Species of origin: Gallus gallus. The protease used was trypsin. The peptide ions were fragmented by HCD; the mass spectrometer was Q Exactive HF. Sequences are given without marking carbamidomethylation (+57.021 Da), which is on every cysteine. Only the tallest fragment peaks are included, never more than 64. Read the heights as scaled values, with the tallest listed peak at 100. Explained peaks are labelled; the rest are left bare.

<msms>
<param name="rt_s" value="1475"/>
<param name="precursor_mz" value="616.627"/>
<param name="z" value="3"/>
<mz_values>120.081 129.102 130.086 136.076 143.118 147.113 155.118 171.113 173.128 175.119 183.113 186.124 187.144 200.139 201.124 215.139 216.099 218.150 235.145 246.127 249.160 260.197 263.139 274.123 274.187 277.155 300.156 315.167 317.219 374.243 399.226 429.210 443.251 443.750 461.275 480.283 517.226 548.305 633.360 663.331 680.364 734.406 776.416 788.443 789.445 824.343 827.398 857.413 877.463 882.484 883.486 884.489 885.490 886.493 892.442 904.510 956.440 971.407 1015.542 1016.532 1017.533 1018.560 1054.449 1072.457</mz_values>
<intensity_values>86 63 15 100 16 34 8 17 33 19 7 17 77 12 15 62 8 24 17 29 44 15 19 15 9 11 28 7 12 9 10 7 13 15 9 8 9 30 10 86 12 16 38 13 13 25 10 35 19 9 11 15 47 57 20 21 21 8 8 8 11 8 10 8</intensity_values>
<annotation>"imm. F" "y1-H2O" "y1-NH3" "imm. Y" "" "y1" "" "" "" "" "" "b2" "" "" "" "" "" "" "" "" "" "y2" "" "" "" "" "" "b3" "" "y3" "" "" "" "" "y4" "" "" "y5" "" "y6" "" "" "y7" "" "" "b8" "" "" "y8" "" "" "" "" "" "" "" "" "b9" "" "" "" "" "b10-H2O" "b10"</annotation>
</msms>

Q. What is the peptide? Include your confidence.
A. GKEYGSSDFTIDSSNLK
Confidence in the match: 99%
Runners-up: none
Likely also present: YLEM(+15.99)AEGYIK (2+, m/z 616.80): 277.155 b2; 480.283 y4; 680.364 y6; 827.398 y7; 956.440 y8